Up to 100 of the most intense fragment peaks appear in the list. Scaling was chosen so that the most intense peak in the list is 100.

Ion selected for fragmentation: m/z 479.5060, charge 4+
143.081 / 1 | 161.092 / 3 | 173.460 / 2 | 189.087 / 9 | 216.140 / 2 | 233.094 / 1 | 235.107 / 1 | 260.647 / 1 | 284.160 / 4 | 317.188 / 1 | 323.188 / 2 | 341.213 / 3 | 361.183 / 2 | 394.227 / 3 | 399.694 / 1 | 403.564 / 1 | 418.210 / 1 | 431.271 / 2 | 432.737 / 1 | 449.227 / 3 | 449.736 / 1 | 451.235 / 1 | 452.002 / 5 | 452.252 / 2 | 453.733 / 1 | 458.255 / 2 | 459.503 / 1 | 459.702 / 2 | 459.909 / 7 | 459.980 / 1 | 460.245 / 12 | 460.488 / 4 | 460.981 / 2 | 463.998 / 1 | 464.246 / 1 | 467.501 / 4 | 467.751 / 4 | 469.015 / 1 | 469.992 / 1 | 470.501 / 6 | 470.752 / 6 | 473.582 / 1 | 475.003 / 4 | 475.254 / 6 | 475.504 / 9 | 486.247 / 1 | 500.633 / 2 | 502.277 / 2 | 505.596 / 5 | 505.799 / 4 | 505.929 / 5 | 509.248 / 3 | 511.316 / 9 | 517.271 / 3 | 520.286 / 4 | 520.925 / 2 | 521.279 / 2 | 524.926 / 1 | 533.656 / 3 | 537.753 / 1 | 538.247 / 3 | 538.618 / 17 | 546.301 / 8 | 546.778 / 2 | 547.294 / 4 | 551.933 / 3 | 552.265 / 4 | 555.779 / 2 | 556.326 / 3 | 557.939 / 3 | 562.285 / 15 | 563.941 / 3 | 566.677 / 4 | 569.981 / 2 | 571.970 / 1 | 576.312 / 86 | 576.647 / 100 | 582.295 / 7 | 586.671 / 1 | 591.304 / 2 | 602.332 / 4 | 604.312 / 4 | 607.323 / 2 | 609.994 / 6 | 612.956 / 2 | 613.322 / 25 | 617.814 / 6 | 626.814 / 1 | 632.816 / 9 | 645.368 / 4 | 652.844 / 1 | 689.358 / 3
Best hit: STLVHLGEYQAAVDGARK
Confidence: 0.99
Also possible: none found
Formula: C83H135N25O27 | Calculated monoisotopic mass: 1913.9959 Da | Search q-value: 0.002 | Measured neutral mass: 1913.995 Da | Peptide ends: one end was not made by the enzyme | Order not shown by the fragments: E8-Y9, G15-K18
Peaks accounted for: a2 161.092, b2 189.087, y4^2+ 216.140, b5-H2O^2+ 260.647, b3-H2O 284.160, b6-H2O^2+ 317.188, y6^2+ 323.188, y8^2+ 394.227, y4 431.271, y9-NH3^2+ 449.736, y9^2+ 458.255, y13^3+ 459.909, prec-H2O^4+ 475.003, prec-NH3^4+ 475.254, prec-NH3^4+ iso1 475.504, y14^3+ 505.596, y14^3+ iso1 505.929, b5-H2O 520.286, y15^3+ 538.618, y5 546.301, b10-H2O^2+ 555.779, y16^3+ 576.312, y16^3+ iso1 576.647, b11-H2O^2+ 591.304, y11^2+ 604.312, y17^3+ 609.994, b12-H2O^2+ 626.814, y12^2+ 632.816, y6 645.368, y13^2+ 689.358

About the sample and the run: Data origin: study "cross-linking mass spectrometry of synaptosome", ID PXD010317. Origin (species): Mus musculus. Sample conditions: run type: fraction series; strain: C57BL/6; material: hippocampus; extract: synaptosome fraction; treatment: DSSO cross-linking; fraction: SCX fraction 18. Proteins were subjected to digestion with trypsin. Instrument: LTQ Orbitrap Elite; fragmentation: CID.